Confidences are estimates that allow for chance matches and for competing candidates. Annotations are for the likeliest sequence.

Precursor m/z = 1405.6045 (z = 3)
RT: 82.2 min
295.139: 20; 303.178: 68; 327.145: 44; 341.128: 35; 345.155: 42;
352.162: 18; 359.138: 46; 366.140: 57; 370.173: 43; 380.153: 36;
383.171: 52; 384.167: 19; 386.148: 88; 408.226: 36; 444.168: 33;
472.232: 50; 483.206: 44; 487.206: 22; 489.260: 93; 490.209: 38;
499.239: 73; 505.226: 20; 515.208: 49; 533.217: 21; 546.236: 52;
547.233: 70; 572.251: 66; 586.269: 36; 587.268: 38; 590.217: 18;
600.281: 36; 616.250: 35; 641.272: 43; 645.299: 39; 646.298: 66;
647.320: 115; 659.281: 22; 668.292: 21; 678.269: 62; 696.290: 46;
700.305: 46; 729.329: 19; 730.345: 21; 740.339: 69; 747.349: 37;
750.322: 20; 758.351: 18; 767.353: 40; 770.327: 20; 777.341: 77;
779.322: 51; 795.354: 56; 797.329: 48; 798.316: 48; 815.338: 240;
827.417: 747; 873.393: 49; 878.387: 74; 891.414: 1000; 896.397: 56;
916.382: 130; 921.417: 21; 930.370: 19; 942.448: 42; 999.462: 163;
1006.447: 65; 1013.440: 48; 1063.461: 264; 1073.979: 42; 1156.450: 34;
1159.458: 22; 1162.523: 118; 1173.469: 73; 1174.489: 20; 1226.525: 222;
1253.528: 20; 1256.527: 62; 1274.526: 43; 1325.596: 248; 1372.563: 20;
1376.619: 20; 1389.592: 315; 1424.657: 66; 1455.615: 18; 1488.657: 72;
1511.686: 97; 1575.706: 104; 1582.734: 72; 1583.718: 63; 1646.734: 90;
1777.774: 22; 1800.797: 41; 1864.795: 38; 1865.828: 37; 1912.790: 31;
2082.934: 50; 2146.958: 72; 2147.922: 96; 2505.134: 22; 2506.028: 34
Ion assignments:
303.178  y2
327.145  int(SWA-18)
341.128  int(PTC[Carbamidomethyl]-18)
345.155  int(SWA)
359.138  int(PTC[Carbamidomethyl])
370.173  int(PGGAS)
386.148  int(PQC[Carbamidomethyl])
444.168  b4-18
472.232  y3-17
489.260  y3
505.226  a5
515.208  b5-18
533.217  b5
586.269  int(PQC[Carbamidomethyl]LS)
647.320  y5
668.292  a6
678.269  b6-18
696.290  b6
767.353  a7
777.341  b7-18
795.354  b7
815.338  y14-17^2
827.417  y7-64
873.393  y7-18
878.387  b8-18
891.414  y7
896.397  b8
942.448  y8-64
999.462  y9-64
1006.447  y8
1063.461  y9
1073.979  y20^2
1162.523  y10-64
1226.525  y10
1325.596  y11-64
1372.563  y11-17
1376.619  b12-18
1389.592  y11
1424.657  y12-64
1488.657  y12
1511.686  y13-64
1575.706  y13
1582.734  y14-64
1646.734  y14
1777.774  y15
1800.797  y16-64
1864.795  y16
2082.934  y20-64
2146.958  y20
2147.922  b19-18
Potential peptides:
#1 GMSWAYVTPQC[Carbamidomethyl]LSNDPTC[Carbamidomethyl]PGGASMASVYYGDPM[Oxidation]GTWQR: 90%
Modified residues: carbamidomethylation on C11, carbamidomethylation on C18 and oxidation on M33; Molecular formula: C181H264N48O59S5; Monoisotopic mass: 4213.7737 Da; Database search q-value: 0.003; Species: Dreissena polymorpha; Measured neutral mass: 4213.792 Da

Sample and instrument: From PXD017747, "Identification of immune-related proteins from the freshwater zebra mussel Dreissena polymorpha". Organism(s): Dreissena polymorpha. Peptides were generated by digestion with trypsin. Spectrometer: Q Exactive HF.